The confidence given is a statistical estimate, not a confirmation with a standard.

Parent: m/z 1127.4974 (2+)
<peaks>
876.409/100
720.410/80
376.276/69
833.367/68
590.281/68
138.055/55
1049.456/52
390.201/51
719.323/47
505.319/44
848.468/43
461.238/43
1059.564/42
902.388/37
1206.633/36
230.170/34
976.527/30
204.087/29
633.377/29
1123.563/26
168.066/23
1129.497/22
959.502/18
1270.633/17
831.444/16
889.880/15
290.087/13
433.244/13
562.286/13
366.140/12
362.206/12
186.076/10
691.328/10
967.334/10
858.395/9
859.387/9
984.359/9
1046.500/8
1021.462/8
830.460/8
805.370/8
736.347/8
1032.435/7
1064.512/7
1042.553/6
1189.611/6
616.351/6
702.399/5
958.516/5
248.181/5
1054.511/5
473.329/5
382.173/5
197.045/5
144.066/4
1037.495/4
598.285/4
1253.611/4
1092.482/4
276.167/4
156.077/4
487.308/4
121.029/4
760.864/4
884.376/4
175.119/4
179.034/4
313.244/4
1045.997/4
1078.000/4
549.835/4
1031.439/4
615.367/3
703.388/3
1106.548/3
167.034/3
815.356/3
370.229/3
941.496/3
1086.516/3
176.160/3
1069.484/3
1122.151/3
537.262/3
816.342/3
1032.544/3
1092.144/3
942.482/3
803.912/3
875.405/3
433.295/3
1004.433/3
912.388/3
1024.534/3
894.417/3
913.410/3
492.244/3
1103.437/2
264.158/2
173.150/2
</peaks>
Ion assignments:
230.170: intact tag
362.206: a(1)
376.276: y(1)
390.201: b(1)
433.244: a(2)
461.238: b(2)
487.308: y(2)-H2O
505.319: y(2)
562.286: y(7)++
590.281: b(3)
615.367: y(3)-H2O
616.351: y(3)-NH3
633.377: y(3)
691.328: a(4)
702.399: y(4)-H2O
703.388: y(4)-NH3
719.323: b(4)
720.410: y(4)
805.370: a(5)
815.356: b(5)-H2O
816.342: b(5)-NH3
830.460: y(5)-H2O
831.444: y(5)-NH3
833.367: b(5)
848.468: y(5)
958.516: y(6)-H2O
959.502: y(6)-NH3
967.334: b(6)-NH3
976.527: y(6)
984.359: b(6)
1059.564: y(7)-CH4SO
1123.563: y(7)
1206.633: y(8)-CH4SO
1253.611: y(8)-NH3
1270.633: y(8)
Candidates, best first:
* [TMT6plex]-C[Carbamidomethyl]AEENC[Trioxidation]FM[Oxidation]QQSQEK[TMT6plex] (0.90)
Modifications: a TMT 6/10/11-plex tag on the N-terminus, carbamidomethylation on C1, trioxidation on C6, oxidation on M8 and a TMT 6/10/11-plex tag on K14; Calculated mass: 2252.9754 Da; Precursor mass error: +2.2 ppm; Intensity explained: 60%; Source protein: Complement C3 (C3, P01027); Taxon: Mus musculus

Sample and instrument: The sample material stems from Mus musculus. Conditions of this sample: strain: NOD; fraction: HiRIEF fraction 02. Digestion: trypsin. Spectra from Q Exactive HF, fragmentation method HCD.